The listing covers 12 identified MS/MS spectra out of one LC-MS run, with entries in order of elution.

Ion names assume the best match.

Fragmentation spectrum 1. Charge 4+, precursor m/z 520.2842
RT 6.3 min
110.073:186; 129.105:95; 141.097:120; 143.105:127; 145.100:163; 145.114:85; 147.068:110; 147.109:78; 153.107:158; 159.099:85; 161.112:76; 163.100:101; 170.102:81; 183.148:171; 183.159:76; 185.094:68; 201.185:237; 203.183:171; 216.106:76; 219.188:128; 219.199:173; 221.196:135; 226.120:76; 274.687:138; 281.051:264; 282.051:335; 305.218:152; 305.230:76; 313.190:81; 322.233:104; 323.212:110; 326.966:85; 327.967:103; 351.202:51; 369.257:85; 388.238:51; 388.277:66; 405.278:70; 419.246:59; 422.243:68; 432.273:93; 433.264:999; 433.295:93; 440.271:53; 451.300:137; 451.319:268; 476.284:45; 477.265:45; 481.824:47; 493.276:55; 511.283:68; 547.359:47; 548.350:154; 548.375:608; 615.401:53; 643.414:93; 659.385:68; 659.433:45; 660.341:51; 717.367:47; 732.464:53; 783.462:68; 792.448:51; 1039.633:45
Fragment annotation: y1 +K[iTRAQ8plex] = 451.319; y2 +P = 548.375; y2++ = 274.687; y4 +DE = 792.448; b1 +[iTRAQ8plex]-Q = 433.264; b3 +PI = 643.414; b5-H2O = 783.462; a1 = 405.278
Sequence: [iTRAQ8plex]-QPIGTAAQSQDEPK[iTRAQ8plex]
Posterior probability: 90%
PTMs: an iTRAQ 8-plex tag on the N-terminus and an iTRAQ 8-plex tag on K14
Precursor error: -9.0 ppm
Cleavages seen: 5 of 13

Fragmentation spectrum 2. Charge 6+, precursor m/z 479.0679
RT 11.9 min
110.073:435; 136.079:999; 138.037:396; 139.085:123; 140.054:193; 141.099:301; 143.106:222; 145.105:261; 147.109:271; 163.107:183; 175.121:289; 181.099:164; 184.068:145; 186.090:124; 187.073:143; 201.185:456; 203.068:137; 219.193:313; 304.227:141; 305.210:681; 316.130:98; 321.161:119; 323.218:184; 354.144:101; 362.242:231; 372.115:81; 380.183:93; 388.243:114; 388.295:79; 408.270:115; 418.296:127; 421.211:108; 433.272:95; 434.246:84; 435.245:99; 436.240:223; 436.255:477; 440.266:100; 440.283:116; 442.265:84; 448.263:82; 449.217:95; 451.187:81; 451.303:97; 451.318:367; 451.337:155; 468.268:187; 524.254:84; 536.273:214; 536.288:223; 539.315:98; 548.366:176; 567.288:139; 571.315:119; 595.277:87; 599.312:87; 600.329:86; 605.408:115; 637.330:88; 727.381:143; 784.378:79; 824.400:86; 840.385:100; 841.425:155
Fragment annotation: y1 +K[iTRAQ8plex] = 451.318; y2 +P = 548.366; y11++ = 600.329; b1 +[iTRAQ8plex]-M = 436.255; b2 +Y = 599.312; b3 +Q = 727.381; b5 +GG = 841.425; b5-NH3 = 824.400; a2 = 571.315; whole tag = 305.210
Sequence: [iTRAQ8plex]-MYQGGAGGEVDDDAPPAGGSGAGPK[iTRAQ8plex]
Posterior probability: 90%
PTMs: an iTRAQ 8-plex tag on the N-terminus and an iTRAQ 8-plex tag on K25
Precursor error: -6.0 ppm
Cleavages seen: 7 of 24

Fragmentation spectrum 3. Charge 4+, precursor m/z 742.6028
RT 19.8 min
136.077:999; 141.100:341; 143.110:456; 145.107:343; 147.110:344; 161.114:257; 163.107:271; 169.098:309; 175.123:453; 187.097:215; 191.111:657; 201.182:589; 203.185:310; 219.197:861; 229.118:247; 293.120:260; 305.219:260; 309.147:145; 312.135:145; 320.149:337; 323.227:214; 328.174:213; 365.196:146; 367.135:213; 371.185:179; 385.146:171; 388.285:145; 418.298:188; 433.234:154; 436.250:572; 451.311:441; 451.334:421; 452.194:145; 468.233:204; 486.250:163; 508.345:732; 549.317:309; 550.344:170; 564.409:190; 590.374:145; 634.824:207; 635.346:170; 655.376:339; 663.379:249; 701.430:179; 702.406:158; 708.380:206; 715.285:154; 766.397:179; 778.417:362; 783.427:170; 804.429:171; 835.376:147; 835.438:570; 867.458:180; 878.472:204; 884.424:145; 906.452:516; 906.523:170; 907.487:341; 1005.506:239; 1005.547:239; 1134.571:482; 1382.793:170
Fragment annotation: y1 +K[iTRAQ8plex] = 451.311; y2 +G = 508.345; y3 +M[Oxidation] = 655.376; y4 +Q = 783.427; y9++ = 634.824; b1 +[iTRAQ8plex]-M = 436.250; b3 +LN = 663.379; b4 +D = 778.417; b5 +G = 835.438; b6 +A = 906.452; b7 +V = 1005.547; b8 +E = 1134.571; y4-NH3 = 766.397; a6 = 878.472; Y immonium = 136.077
Sequence: [iTRAQ8plex]-MLNDGAVEYEDGTPATESQM[Oxidation]GK[iTRAQ8plex]
Posterior probability: 99%
PTMs: an iTRAQ 8-plex tag on the N-terminus, oxidation on M20 and an iTRAQ 8-plex tag on K22
Precursor error: -9.4 ppm
Cleavages seen: 12 of 21

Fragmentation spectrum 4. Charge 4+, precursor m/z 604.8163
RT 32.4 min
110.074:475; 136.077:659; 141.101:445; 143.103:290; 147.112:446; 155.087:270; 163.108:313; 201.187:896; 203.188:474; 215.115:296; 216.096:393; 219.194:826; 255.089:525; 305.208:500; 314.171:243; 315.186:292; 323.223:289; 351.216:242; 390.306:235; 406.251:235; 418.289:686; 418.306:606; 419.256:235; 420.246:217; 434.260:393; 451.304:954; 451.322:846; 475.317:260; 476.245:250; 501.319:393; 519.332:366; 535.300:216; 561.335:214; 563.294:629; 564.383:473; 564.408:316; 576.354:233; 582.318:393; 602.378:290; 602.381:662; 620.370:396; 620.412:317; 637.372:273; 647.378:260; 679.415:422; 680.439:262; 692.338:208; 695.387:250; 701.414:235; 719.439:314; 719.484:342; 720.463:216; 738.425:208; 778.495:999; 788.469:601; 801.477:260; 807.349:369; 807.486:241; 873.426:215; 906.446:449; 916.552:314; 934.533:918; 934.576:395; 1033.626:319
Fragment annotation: y6 = 692.338; y7 +D = 807.349; y8 +V = 906.446; b1 +[iTRAQ8plex]-L = 418.289; b5 = 801.477; a1 = 390.306
Sequence: [iTRAQ8plex]-LTQPGAPGLSGNLVDSEGFPR
Posterior probability: 90%
PTMs: an iTRAQ 8-plex tag on the N-terminus
Precursor error: -14.1 ppm
Cleavages seen: 5 of 20

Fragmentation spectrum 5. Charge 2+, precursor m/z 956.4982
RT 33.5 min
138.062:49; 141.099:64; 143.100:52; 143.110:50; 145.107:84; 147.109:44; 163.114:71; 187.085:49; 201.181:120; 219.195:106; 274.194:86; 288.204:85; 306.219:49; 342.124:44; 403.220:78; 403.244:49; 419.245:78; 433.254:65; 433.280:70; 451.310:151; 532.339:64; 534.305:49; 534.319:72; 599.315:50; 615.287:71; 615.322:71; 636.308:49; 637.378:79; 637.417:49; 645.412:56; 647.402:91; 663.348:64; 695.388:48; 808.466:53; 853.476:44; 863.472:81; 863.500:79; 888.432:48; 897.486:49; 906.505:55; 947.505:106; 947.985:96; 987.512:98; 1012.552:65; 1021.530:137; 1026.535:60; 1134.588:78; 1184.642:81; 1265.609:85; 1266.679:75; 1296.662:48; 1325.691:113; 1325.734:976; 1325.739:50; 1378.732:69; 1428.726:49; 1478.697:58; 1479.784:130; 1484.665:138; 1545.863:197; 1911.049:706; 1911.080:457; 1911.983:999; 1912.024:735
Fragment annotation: y9 = 987.512; y10 +F = 1134.588; y11 +M = 1265.609; b1 +[iTRAQ8plex]-Q = 433.280; b2 +T = 534.319; b3 +L = 647.402; b6 +MFS = 1012.552; b8 +AT = 1184.642; precursor-H2O++ = 947.505; precursor-NH3++ = 947.985; precursor = 1912.024
Sequence: [iTRAQ8plex]-QTLMFSATIPDEVR
Posterior probability: 90%
PTMs: an iTRAQ 8-plex tag on the N-terminus
Precursor error: -13.6 ppm
Cleavages seen: 7 of 13

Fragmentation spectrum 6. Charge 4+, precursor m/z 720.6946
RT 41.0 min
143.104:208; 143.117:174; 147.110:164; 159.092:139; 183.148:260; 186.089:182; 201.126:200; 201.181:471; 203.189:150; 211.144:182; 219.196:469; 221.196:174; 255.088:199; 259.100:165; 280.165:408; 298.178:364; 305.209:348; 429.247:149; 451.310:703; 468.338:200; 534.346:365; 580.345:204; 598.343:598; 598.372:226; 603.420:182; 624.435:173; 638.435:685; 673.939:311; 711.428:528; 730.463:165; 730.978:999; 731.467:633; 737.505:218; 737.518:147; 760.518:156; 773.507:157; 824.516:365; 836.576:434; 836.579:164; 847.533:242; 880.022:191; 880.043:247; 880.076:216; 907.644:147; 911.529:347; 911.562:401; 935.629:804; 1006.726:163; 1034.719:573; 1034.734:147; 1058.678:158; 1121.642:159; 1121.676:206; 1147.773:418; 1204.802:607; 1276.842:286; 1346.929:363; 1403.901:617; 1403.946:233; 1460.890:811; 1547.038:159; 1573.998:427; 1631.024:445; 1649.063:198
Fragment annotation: y1 +K[iTRAQ8plex] = 451.310; y2 +M[Oxidation] = 598.343; y3 +L = 711.428; y4 +L = 824.516; y5 +S = 911.562; y7 +PL = 1121.676; b1 +[iTRAQ8plex]-K[iTRAQ8plex] = 737.518; b2 +V = 836.579; b3 +V = 935.629; b4 +V = 1034.719; b5 +L = 1147.773; b6 +G = 1204.802; b7++ +A = 638.435; b8++ +A = 673.939; b9 +G = 1403.901; b10++ +G = 730.978; b11 +I = 1573.998; b12 +G = 1631.024; b13++ +Q = 880.043; y2-CH4SO = 534.346; y4-CH4SO = 760.518; a3 = 907.644; whole tag = 305.209
Sequence: [iTRAQ8plex]-K[iTRAQ8plex]VVVLGAAGGIGQPLSLLM[Oxidation]K[iTRAQ8plex]
Posterior probability: 99%
PTMs: an iTRAQ 8-plex tag on the N-terminus, an iTRAQ 8-plex tag on K1, oxidation on M19 and an iTRAQ 8-plex tag on K20
Precursor error: -11.0 ppm
Cleavages seen: 18 of 19

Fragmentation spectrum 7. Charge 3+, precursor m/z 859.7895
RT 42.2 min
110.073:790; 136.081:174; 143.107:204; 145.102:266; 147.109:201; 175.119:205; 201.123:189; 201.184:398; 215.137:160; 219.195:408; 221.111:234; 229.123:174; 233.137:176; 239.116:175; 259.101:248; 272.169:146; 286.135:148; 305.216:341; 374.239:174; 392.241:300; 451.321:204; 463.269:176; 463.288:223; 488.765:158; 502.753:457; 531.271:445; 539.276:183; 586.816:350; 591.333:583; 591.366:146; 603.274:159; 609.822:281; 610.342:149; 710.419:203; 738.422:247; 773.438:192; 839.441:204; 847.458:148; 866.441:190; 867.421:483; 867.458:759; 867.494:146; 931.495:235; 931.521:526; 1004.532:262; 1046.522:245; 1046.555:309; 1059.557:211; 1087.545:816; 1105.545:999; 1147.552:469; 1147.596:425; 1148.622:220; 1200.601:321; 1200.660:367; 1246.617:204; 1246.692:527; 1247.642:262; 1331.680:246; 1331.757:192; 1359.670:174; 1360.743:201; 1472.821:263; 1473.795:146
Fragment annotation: y1 +R = 175.119; y7 = 773.438; y9 +TG = 931.521; y10 +D = 1046.555; y11 +T = 1147.596; y14 +LLV = 1472.821; b1 +[iTRAQ8plex]-S = 392.241; b2 +A = 463.288; b3 +Q = 591.333; b4 +F = 738.422; b5 +E = 867.458; b6++ +H = 502.753; b7 +T = 1105.545; b8++ +L = 609.822; y16-NH3++ = 847.458; b7-H2O = 1087.545; H immonium = 110.073
Sequence: [iTRAQ8plex]-SAQFEHTLLVTDTGVEVLTGR
Posterior probability: 99%
PTMs: an iTRAQ 8-plex tag on the N-terminus
Precursor error: -11.1 ppm
Cleavages seen: 13 of 20

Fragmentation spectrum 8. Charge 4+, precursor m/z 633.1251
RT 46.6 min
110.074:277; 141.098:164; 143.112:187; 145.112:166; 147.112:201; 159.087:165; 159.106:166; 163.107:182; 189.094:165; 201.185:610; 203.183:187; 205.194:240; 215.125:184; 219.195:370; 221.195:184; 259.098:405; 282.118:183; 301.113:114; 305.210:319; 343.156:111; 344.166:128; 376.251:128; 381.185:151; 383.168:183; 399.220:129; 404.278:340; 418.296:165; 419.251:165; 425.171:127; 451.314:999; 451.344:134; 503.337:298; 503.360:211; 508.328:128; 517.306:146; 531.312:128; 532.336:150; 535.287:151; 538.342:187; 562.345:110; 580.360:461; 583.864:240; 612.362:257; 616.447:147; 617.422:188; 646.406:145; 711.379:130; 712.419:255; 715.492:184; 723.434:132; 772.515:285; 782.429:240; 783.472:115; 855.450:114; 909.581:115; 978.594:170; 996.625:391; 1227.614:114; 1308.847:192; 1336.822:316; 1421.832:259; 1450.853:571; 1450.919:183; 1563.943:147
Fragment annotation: y1 +K[iTRAQ8plex] = 451.314; y2 +E = 580.360; y4 +AM = 782.429; b1 +[iTRAQ8plex]-V = 404.278; b2 +V = 503.337; b4 +LV = 715.492; b5 +G = 772.515; b6 +H = 909.581; b7 +S = 996.625; b9++ +LG = 583.864; b10++ +G = 612.362; b11 +L = 1336.822; b12 +N = 1450.853; b13 +I = 1563.943; y2-H2O = 562.345; y7-H2O++ = 531.312; b7-H2O = 978.594; internal GHS = 282.118; internal VGHS = 381.185; H immonium = 110.074; whole tag = 305.210
Sequence: [iTRAQ8plex]-VVLVGHSLGGLNIALAMEK[iTRAQ8plex]
Posterior probability: 99%
PTMs: an iTRAQ 8-plex tag on the N-terminus and an iTRAQ 8-plex tag on K19
Precursor error: -10.3 ppm
Cleavages seen: 14 of 18

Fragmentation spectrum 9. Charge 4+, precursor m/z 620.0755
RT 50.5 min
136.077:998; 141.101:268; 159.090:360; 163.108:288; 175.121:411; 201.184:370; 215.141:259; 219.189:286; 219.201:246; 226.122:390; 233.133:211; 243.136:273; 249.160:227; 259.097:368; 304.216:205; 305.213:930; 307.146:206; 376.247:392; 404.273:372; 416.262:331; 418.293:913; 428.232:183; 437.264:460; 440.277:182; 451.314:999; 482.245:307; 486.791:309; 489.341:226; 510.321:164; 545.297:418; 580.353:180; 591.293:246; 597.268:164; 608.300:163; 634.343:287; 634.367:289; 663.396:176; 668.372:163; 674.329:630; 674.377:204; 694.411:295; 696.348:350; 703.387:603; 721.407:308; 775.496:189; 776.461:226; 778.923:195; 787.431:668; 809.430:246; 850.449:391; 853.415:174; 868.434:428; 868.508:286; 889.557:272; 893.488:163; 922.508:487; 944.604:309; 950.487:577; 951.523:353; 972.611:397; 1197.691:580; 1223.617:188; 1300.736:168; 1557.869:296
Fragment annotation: y1 +R = 175.121; y3 +LQ = 416.262; y4 +E = 545.297; y5 +E = 674.329; y6 +L = 787.431; y7 +Y = 950.487; y10 +SSV = 1223.617; b1 +[iTRAQ8plex]-L = 418.293; b3 +TD = 634.367; b4 +S = 721.407; b4-H2O = 703.387; b5-H2O = 850.449; Y immonium = 136.077; whole tag = 305.213
Sequence: [iTRAQ8plex]-LTDSFLDGTSSVYLEELQR
Posterior probability: 90%
PTMs: an iTRAQ 8-plex tag on the N-terminus
Precursor error: +3.6 ppm
Cleavages seen: 10 of 18

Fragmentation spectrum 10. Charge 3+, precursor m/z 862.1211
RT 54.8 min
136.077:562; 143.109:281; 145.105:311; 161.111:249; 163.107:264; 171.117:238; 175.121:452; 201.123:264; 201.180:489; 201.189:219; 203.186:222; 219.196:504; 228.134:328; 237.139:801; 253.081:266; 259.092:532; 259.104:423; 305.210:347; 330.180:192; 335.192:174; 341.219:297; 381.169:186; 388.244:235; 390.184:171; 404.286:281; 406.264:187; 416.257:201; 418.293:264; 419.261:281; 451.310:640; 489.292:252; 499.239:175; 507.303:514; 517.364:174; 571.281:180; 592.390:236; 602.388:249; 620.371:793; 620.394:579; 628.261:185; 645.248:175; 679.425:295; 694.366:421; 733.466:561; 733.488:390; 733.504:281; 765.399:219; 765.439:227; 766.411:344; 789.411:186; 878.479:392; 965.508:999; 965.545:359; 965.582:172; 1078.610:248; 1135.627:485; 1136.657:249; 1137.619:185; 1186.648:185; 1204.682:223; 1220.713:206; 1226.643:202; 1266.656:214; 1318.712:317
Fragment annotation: y1 +R = 175.121; y4 +GAL = 416.257; y6 +FM = 694.366; y7 +A = 765.399; y8 +L = 878.479; y9 +S = 965.508; y10 +I = 1078.610; y11 +G = 1135.627; y12 +M = 1266.656; b1 +[iTRAQ8plex]-T = 406.264; b2 +T = 507.303; b3 +L = 620.394; b4 +I = 733.466; b9 = 1204.682; b10 +N = 1318.712; b2-H2O = 489.292; b3-H2O = 602.388; b9-H2O = 1186.648; a3 = 592.390; internal SGN = 259.104; whole tag = 305.210
Sequence: [iTRAQ8plex]-TTLIEPTSGNMGISLAFMGALR
Posterior probability: 99%
PTMs: an iTRAQ 8-plex tag on the N-terminus
Precursor error: -11.3 ppm
Cleavages seen: 14 of 21

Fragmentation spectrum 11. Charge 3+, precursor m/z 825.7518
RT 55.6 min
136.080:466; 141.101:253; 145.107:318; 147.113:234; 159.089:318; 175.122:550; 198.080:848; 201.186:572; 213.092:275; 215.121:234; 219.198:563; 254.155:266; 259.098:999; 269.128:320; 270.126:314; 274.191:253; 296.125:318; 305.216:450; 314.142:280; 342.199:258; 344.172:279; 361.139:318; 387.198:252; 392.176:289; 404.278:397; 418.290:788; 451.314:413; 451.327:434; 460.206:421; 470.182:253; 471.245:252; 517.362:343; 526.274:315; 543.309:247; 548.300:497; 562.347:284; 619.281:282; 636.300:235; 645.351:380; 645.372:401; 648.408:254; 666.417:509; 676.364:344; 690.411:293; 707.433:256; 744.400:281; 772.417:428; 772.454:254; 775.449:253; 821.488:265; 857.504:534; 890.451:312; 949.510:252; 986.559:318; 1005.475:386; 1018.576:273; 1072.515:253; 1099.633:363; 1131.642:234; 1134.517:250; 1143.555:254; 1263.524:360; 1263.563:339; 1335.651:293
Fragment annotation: y1 +R = 175.122; y2 +V = 274.191; y5 +ELE = 645.351; y7 +LV = 857.504; y8 +E = 986.559; y9 +L = 1099.633; b2 +[iTRAQ8plex]-QD = 548.300; b3 +Q = 676.364; b5 +VD = 890.451; b6 +D = 1005.475; b7 +E = 1134.517; b8 +E = 1263.563
Sequence: [iTRAQ8plex]-QDQVDDEELLELVELEVR
Posterior probability: 99%
PTMs: an iTRAQ 8-plex tag on the N-terminus
Precursor error: -14.5 ppm
Cleavages seen: 12 of 17

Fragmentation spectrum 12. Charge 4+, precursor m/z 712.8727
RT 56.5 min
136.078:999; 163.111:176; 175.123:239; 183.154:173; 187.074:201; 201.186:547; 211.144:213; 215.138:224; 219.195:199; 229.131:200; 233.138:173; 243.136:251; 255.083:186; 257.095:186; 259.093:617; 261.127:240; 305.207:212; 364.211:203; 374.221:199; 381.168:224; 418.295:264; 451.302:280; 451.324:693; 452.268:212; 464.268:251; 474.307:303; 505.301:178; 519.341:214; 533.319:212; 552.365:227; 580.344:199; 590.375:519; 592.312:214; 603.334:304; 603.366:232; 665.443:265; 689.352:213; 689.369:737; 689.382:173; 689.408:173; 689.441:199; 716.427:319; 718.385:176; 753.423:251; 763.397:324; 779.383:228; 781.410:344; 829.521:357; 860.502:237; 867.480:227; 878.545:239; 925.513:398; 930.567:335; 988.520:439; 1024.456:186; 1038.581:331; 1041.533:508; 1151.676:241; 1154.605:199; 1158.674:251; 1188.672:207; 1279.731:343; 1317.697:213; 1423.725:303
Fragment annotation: y4 = 464.268; y5 +Q = 592.312; y6 +P = 689.369; y9 +GEL = 988.520; b2 +[iTRAQ8plex]-FQ = 580.344; b5 +GGS = 781.410; b7 +PY = 1041.533; b8 +I = 1154.605; b9 +Y = 1317.697; y2-NH3 = 229.131; b5-H2O = 763.397; a5 = 753.423; Y immonium = 136.078
Sequence: [iTRAQ8plex]-FQGGSPYIYPLYGLGELPQAFAR
Posterior probability: 90%
PTMs: an iTRAQ 8-plex tag on the N-terminus
Precursor error: -10.0 ppm
Cleavages seen: 9 of 22

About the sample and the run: The sample derives from Arachis hypogaea. The sample: run type: fraction series; material: shell; extract: high-pH reversed-phase peptide fraction; itraq channels: mixed treatment conditions. The enzyme used for digestion was trypsin. Instrument | TripleTOF 5600.